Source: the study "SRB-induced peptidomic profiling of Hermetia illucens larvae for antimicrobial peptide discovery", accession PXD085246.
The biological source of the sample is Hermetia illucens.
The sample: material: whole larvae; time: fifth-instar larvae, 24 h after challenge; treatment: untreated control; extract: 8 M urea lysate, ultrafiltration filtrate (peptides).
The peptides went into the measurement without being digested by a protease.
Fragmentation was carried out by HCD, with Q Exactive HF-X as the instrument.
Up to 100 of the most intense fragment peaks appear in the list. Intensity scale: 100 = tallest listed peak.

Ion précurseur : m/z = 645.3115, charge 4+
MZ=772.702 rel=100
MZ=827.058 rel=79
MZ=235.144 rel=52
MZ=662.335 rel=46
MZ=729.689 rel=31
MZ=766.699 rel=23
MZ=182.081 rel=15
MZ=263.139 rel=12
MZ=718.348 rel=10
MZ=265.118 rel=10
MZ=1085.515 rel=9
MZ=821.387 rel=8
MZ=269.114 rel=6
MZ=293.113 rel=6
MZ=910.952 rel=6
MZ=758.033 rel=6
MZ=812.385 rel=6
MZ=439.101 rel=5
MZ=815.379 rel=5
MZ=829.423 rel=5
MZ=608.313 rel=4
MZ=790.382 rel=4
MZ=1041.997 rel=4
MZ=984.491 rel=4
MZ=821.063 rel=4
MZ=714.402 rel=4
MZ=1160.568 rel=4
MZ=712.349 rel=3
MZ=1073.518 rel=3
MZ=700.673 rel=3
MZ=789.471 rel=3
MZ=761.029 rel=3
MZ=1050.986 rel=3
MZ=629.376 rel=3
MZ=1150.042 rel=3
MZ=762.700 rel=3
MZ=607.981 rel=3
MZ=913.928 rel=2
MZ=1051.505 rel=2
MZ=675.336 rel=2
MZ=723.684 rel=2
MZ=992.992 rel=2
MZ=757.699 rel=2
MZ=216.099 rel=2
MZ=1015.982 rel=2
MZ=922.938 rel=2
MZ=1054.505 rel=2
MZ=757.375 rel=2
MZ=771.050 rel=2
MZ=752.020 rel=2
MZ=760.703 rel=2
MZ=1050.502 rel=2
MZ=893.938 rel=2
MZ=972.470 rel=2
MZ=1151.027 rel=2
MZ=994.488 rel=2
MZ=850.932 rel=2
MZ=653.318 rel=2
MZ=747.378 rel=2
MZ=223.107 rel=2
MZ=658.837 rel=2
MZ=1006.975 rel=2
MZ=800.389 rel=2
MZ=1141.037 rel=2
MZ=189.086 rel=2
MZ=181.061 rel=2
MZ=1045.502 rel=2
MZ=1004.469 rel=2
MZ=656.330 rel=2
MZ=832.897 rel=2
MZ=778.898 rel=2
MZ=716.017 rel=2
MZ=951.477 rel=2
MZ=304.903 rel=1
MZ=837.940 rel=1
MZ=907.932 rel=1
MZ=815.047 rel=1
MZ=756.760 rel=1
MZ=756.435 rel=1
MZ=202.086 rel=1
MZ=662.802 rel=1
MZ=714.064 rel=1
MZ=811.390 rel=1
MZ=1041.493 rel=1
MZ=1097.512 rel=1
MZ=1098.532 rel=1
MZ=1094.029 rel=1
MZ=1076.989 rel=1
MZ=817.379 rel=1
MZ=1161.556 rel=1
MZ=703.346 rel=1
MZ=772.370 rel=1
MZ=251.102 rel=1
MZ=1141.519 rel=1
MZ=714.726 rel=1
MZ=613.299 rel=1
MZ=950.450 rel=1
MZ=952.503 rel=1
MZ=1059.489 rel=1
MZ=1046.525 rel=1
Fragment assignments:
y1 +Y	182.081
y2 +S	269.114
y6	653.318
y9 +YTR	1073.518
y10 +S	1160.568
y11^2 +R	658.837
y14^2 +TTR	837.940
y15^3 +Y	613.299
y16^2 +F	992.992
y16^3	662.335
y17^2 +D	1050.502
y17^3	700.673
y18^2 +S	1094.029
y18^3	729.689
y19^3 +E	772.702
y20^3 +Y	827.058
b2 +VY	263.139
y2-18	251.102
y13-17^2	778.898
y14-17^2	829.423
y15-17^2	910.952
y16-17^2	984.491
y17-18^2	1041.493
y17-17^2	1041.997
y18-17^2	1085.515
y19-17^2	1150.042
a2	235.144
int YT	265.118
int YE	293.113
Peptide: VYESDFYTTRRSYTRPTVSSY
Confidence in the match: almost certain
Alternative assignments: none found
Modifications: none
Monoisotopic mass: 2577.2136 Da
Bonds covered: 13 of 20
Protein: Uncharacterized protein (HERILL_LOCUS12711, A0A7R8YYK9)
Location: 2-22
Organism: Hermetia illucens
Order taken from the database: T8-R10, Y13-R15, P16-S19